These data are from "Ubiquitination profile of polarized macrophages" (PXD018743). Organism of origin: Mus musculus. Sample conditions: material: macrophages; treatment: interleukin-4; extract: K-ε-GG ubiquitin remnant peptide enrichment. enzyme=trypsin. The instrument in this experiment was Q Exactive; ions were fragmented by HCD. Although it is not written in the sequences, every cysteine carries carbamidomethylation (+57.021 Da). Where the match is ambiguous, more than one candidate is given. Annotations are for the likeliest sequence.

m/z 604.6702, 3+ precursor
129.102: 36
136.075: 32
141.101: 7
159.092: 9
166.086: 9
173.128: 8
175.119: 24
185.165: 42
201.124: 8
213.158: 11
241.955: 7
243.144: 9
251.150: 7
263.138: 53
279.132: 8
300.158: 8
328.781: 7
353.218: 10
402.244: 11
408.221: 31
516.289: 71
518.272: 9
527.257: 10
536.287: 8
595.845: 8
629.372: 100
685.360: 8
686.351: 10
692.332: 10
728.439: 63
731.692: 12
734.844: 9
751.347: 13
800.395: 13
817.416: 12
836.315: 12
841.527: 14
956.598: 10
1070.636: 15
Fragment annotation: 175.119 is y1; 402.244 is y3; 516.289 is y4; 629.372 is y5; 728.439 is y6; 841.527 is y7; 300.158 is b3
Sequence: EGIVK[GG]QDSLVINLNR [confident]
Modified residues: a diglycine remnant of ubiquitin on K5 | Calculated mass: 1810.9901 Da | Mass error: -0.7 ppm | Bond coverage: 7 of 14 | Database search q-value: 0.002 | Order not fixed by the main ion series: E1-I3, V4-S8, L13-N14